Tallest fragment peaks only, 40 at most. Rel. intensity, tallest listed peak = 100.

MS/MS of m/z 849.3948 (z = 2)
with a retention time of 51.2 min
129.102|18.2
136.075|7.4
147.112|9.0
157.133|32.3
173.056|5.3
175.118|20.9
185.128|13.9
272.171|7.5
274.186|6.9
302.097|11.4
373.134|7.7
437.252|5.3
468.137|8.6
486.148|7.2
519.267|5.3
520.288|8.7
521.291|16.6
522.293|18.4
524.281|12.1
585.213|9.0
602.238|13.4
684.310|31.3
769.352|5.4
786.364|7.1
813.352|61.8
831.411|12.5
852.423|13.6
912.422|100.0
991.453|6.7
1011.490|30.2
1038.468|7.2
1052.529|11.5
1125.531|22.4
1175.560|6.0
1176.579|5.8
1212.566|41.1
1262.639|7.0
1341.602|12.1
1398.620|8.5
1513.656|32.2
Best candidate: ALN(deam)GESNVVEC(cam)SYVR
ID confidence: confident, 99%
Theoretical neutral mass: 1696.7727 Da
Precursor mass error: +1.4 ppm
Bond coverage: 13 of 14
From protein: Malate dehydrogenase (A0A7M7Q803)
Residues: 268-282
Organism: Nasonia vitripennis
Neutral mass: 1696.775 Da
Residues whose order the peaks leave open: A1-L2
Annotation: 136.075 (Imm-Y), 157.133 (a2), 173.056 (N(deam)G internal), 175.118 (y1), 185.128 (b2), 274.186 (y2), 302.097 (N(deam)GE internal), 437.252 (y3), 524.281 (y4), 684.310 (y5), 786.364 (b8), 813.352 (y6), 912.422 (y7), 1011.490 (y8), 1125.531 (y9), 1212.566 (y10), 1341.602 (y11), 1398.620 (y12), 1513.656 (y13)

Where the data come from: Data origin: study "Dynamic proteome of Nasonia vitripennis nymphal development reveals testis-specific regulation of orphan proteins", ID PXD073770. This one is from Nasonia vitripennis. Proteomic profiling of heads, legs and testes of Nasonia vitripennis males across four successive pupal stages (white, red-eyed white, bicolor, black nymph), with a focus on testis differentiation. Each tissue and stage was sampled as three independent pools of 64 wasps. Digestion protease: trypsin. Acquired on Q Exactive HF.